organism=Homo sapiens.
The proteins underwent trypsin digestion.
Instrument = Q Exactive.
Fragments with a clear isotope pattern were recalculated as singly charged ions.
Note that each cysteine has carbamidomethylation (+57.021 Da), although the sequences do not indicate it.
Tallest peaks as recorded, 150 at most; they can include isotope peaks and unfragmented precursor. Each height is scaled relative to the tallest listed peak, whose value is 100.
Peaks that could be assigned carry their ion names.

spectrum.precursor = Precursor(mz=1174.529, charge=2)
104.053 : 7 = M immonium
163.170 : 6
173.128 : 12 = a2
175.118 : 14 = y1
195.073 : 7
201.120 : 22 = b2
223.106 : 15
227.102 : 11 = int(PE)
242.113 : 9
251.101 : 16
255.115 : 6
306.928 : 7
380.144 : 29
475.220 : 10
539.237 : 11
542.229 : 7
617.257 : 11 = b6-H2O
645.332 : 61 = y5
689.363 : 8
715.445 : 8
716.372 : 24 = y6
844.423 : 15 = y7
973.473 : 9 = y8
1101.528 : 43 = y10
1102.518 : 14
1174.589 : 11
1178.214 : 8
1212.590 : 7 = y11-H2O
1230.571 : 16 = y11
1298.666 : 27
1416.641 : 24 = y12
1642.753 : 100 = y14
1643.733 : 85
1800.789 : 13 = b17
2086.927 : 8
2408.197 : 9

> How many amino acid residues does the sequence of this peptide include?
Number of residues: 21.

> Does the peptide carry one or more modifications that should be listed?
Modifications to report: none.

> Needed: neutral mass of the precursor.
The neutral mass is 2347.043 Da, from (m/z − 1.00728) × 2.

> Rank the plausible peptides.
TVESMSAPEWEGAEQAPELMR
Match probability: 0.99

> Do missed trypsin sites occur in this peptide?
None present.